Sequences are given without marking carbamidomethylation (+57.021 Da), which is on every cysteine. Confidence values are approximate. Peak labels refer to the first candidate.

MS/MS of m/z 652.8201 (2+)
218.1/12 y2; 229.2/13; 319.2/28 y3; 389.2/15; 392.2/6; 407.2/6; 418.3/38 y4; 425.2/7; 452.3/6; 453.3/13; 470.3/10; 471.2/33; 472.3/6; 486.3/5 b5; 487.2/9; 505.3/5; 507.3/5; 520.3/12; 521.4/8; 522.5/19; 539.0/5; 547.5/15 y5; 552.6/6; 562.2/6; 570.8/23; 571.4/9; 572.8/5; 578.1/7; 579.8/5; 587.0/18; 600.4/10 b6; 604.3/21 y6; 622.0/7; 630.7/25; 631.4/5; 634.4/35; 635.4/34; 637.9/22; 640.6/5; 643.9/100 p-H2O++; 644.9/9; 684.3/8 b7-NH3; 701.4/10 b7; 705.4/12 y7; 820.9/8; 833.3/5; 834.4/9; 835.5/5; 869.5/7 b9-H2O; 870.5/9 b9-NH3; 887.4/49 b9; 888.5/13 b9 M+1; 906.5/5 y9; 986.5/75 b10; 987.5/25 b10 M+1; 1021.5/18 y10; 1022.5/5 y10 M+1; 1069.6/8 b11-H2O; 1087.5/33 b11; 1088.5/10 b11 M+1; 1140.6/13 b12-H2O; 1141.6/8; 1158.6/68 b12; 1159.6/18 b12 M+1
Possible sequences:
1) VAIDSNTGEVTAQ (prob. 0.99)
Formula: C53H89N15O23
Calculated mass: 1303.6256 Da
Mass error: +0.1 ppm
Intensity explained: 59%
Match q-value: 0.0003
Source protein: Protocadherin-12 (PCDH12, Q9NPG4)
Residues: 508-520
Taxon: Homo sapiens
Observed mass: 1303.626 Da

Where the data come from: Sample organism: Homo sapiens. Experimental condition: method: Orbitrap Fusion Lumos, chymotrypsin digest, CID. Protease: chymotrypsin. The data were collected using CID fragmentation. Fragments were measured at unit resolution, so match them within 0.5 m/z.